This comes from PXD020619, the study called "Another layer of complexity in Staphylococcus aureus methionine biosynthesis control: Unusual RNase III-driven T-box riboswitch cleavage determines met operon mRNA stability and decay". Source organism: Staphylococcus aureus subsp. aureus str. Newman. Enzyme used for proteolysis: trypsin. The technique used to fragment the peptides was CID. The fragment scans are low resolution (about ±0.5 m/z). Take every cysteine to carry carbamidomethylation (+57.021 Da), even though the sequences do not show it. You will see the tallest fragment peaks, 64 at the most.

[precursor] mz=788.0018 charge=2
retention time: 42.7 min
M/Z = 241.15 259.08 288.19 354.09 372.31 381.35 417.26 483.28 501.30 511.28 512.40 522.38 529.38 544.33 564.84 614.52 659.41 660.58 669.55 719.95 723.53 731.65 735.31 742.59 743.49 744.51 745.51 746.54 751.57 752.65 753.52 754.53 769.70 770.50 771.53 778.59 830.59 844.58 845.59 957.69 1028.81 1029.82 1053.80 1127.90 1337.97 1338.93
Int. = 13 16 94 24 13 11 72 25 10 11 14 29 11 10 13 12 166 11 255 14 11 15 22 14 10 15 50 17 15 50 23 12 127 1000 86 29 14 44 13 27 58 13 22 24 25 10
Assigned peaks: 522.38 y5 | 669.55 y13^2 | 745.51 y7 | 746.54 y7 isotope | 844.58 y8 | 845.59 y8 isotope | 957.69 y9 | 1028.81 y10 | 1029.82 y10 isotope | 1053.80 b10 | 1127.90 y11 | 1337.97 y13 | 1338.93 y13 isotope
Top candidate: TK(+8)PIVAIVGR(+10)PNVGK(+8)
How sure: very high
Formula: C52[13C]18H125N13[15N]8O18 | Theoretical neutral mass: 1573.9878 Da | Intensity explained: 23% | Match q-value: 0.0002